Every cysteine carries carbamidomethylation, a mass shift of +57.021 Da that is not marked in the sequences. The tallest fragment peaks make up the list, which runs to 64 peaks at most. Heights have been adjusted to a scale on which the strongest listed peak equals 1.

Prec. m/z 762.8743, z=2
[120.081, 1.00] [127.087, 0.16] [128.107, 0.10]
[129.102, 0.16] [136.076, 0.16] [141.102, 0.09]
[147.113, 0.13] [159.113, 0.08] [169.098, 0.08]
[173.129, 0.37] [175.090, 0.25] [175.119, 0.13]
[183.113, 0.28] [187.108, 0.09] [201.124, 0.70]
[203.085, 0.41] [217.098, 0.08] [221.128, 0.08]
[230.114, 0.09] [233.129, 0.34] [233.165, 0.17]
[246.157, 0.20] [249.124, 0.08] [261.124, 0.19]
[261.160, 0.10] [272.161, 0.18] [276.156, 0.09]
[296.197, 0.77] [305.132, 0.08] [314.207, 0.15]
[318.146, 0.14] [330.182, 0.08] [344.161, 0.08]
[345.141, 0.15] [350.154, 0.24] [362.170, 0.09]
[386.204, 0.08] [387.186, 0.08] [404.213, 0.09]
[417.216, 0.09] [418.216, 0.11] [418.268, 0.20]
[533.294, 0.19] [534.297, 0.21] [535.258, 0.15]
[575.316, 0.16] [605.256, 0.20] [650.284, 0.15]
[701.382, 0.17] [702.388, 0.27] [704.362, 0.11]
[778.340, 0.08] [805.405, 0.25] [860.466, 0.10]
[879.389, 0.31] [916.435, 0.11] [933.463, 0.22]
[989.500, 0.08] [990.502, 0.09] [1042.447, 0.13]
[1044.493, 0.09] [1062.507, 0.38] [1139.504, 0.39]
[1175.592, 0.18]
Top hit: AMFLEQTETVEAR, almost certain
Modifications: none
Monoisotopic mass: 1523.7290 Da
Intensity explained: 31%
Backbone bonds with an ion: 9 of 12
Protein match: Uncharacterized protein (TDE_2293, Q73KC5)
Protein positions: 82-94
Taxon: Treponema denticola
Residues the ladder does not order: A1-M2, T9-E11
Fragment assignments: 120.081: Imm-F, 203.085: b2+, 1062.507: y9+, 805.405: y7+, 175.090: a2+, 350.154: b3+, 933.463: y8+, 246.157: y2+, 1175.592: y10+, 575.316: y5+, 175.119: y1+, 916.435: y8-NH3+, 704.362: y6+, 1044.493: y9-H2O+
Looks chimeric with: ISLAPYTQDMQEK, charge 2, m/z 762.37; its peaks: 147.113: y1+, 201.124: b2+, 276.156: y2+, 314.207: b3+, 404.213: y3+, 535.258: y4+, 650.284: y5+, 778.340: y6+, 879.389: y7+, 989.500: b9+, 1042.447: y8+, 1139.504: y9+

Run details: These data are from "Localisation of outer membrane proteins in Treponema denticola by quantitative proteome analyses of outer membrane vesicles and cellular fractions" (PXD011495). Derived from Treponema denticola ATCC 35405. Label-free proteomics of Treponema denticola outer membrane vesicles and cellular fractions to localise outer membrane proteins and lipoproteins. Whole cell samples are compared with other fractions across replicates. Experimental condition: strain: ATCC 35405. The sample was digested using trypsin. The peptide ions were fragmented by HCD; the mass spectrometer was Q Exactive.